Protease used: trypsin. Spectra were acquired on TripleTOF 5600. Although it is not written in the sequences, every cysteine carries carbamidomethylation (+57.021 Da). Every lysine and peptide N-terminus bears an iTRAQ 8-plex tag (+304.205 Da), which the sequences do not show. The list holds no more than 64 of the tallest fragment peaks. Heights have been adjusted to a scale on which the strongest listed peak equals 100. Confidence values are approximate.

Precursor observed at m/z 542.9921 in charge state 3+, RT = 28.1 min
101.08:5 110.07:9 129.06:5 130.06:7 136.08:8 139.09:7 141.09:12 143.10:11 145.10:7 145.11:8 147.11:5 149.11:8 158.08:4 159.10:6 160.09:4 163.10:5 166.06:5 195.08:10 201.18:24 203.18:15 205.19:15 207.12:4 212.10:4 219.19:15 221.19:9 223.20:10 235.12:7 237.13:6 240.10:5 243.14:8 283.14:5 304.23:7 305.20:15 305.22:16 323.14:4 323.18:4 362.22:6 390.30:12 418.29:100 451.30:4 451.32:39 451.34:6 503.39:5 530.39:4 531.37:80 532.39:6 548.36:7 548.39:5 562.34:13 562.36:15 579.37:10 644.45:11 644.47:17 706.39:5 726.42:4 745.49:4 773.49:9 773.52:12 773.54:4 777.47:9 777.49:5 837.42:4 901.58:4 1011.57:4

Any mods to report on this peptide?
Yes, the peptide carries oxidation on M6.

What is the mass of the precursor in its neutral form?
Subtract 1.00728 from the m/z and multiply the result by 3: 1625.954 Da.

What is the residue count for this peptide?
8 residues in total.

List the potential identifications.
LILEQM(ox)QK, 99%

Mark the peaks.
451.32 is y1, 579.37 is y2, 726.42 is y3, 418.29 is b1, 531.37 is b2, 644.47 is b3, 773.52 is b4, 901.58 is b5, 562.36 is y2-17, 390.30 is a1, 503.39 is a2, 243.14 is internal LE